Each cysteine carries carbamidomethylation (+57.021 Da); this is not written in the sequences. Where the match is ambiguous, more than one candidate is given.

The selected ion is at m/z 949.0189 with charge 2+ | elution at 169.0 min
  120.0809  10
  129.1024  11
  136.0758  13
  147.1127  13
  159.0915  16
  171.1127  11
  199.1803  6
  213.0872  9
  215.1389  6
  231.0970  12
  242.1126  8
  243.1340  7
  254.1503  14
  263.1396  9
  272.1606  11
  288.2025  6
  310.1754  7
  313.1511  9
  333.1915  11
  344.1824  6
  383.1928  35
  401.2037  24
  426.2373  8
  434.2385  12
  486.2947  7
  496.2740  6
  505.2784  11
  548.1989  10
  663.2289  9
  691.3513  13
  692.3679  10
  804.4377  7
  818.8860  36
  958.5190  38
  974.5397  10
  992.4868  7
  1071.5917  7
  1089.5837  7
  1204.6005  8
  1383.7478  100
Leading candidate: GLTEIPTNLPETITEIR (very likely, 90%)
Error: +1.5 ppm
Intensity explained: 55%
Protein: Slit homolog 2 protein (SLIT2, O94813)
Residues: 290-306
Species: Homo sapiens
Observed mass: 1896.023 Da
Ions assigned: 171.1127 (b2), 213.0872 (int(TE-18)), 215.1389 (int(LT)), 231.0970 (int(TE)), 243.1340 (int(EI)), 254.1503 (b3-18), 272.1606 (b3), 288.2025 (y2), 313.1511 (int(PTN)), 344.1824 (int(LTE)), 383.1928 (b4-18), 401.2037 (b4), 426.2373 (int(IPTN)), 496.2740 (b5-18), 804.4377 (y14-18(2+)), 958.5190 (y8), 1383.7478 (y12)

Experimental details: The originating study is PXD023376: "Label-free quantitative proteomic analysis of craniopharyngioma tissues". The sample was taken from Homo sapiens. Sample details: material: tumor tissue; clinical group: adamantinomatous craniopharyngioma. The digestion used trypsin. MS/MS on Q Exactive Plus, fragmentation by HCD.